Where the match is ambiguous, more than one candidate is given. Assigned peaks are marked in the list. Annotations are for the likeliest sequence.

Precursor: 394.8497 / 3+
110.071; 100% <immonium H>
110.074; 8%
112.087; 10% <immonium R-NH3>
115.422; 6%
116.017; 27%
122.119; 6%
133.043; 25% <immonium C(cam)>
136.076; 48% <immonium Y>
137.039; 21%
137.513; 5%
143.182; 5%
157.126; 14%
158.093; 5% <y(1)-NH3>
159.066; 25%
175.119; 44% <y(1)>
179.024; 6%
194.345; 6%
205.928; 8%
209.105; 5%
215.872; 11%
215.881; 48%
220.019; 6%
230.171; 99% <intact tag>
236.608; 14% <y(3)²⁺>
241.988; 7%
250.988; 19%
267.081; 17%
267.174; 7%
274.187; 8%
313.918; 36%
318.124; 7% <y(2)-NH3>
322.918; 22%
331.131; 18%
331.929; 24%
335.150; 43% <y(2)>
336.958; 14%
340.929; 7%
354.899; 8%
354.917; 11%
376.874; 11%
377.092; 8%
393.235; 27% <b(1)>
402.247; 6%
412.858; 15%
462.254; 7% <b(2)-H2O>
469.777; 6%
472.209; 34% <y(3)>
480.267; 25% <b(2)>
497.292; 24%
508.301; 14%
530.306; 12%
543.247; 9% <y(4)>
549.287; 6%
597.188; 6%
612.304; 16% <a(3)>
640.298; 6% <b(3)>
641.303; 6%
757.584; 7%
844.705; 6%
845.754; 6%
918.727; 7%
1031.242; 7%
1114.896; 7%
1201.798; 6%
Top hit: [+229.1629]-YSC[+57.0215]AHC[+57.0215]R
Estimated confidence: 0.99
Modifications: a TMT 6/10/11-plex tag on the N-terminus, carbamidomethylation on C3 and carbamidomethylation on C6
Calculated monoisotopic mass: 1181.5273 Da
Precursor error: -0.0 ppm
Bond coverage: 6 of 6
Precursor neutral mass: 1181.527 Da
Order taken from the database: none

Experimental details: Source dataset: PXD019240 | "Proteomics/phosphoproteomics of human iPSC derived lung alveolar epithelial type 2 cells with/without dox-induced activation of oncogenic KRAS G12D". Organism: Homo sapiens. Sample conditions: strain: iPSC line with NKX2-1 GFP and SFTPC tdTomato reporters; material: iPSC-derived alveolar epithelial type 2 cells; genotype: doxycycline-inducible KRAS G12D in AAVS1; extract: whole proteome; tmt mix: doxycycline vs vehicle. The digest was prepared with trypsin. Acquisition was done on Q Exactive HF-X. Processing: isotope clusters collapsed and converted to charge 1; other peaks left as measured.